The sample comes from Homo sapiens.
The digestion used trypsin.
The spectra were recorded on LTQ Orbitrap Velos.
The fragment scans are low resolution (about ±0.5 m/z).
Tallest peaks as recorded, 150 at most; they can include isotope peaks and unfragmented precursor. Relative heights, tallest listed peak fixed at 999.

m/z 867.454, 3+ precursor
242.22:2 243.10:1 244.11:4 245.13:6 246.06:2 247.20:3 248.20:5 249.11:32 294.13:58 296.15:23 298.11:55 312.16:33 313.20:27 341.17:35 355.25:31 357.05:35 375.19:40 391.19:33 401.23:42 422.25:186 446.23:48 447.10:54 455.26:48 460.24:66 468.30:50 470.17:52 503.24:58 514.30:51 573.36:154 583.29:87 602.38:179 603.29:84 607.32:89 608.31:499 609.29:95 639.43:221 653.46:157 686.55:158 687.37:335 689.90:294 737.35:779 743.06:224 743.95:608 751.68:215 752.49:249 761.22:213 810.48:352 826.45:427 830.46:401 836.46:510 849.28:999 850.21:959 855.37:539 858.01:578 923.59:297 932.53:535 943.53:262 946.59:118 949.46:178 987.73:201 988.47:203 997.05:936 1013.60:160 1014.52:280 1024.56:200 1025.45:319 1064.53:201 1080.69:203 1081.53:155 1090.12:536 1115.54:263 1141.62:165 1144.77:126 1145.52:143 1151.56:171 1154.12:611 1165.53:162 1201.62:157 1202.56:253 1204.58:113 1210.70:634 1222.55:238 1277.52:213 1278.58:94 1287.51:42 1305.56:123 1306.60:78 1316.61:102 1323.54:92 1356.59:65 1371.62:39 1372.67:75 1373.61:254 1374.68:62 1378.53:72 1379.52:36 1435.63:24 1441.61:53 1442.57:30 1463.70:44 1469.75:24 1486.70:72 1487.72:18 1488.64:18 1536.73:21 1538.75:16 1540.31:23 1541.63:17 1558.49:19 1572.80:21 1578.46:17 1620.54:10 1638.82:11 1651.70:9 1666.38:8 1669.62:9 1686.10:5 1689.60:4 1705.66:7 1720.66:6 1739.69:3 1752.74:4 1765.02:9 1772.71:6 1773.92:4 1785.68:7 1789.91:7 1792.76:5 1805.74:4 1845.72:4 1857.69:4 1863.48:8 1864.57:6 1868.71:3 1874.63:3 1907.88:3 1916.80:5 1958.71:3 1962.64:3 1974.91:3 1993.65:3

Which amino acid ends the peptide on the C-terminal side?
Arginine, R.

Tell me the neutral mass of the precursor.
Applying (m/z − 1.00728) × 3 yields 2599.340 Da.

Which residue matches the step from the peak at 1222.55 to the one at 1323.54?
The spacing of 100.99 matches threonine (T), whose residue mass is 101.05.

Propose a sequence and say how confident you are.
LQVEHPVTEMITGTDLVEWQLR[Label:13C(6)]
Assignment confidence: 0.99

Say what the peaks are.
294.13: y(2), 341.17: b(3), 422.25: y(3), 470.17: b(4), 583.29: y(9)++ or b(10)++, 607.32: b(5), 608.31: y(4), 609.29: y(4) M+1, 639.43: b(11)++, 653.46: y(11)-H2O++, 687.37: b(6)-NH3, 689.90: b(12)++, 737.35: y(5), 826.45: b(15)++, 836.46: y(6), 849.28: y(14)++, 923.59: b(17)-H2O++, 932.53: b(17)++, 949.46: y(7), 997.05: b(18)++, 1064.53: y(8), 1090.12: b(19)++, 1145.52: b(20)-NH3++ or b(20)-H2O++, 1154.12: b(20)++, 1165.53: y(9), 1201.62: b(21)-H2O++, 1204.58: y(10)-H2O, 1210.70: b(21)++, 1222.55: y(10), 1277.52: b(11), 1278.58: b(11) M+1, 1323.54: y(11), 1378.53: b(12), 1379.52: b(12) M+1, 1435.63: b(13), 1536.73: b(14)

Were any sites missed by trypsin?
Zero missed sites.

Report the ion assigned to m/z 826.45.
What appears at m/z 826.45 is b(15)++, namely the first 15 residues (LQVEHPVTEMITGTD), charge 2+.

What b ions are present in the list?
b3, b4, b5, b11, b12, b13, b14, b15, b17, b18, b19, b20 and b21.

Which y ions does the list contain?
y2, y3, y4, y5, y6, y7, y8, y9, y10, y11 and y14.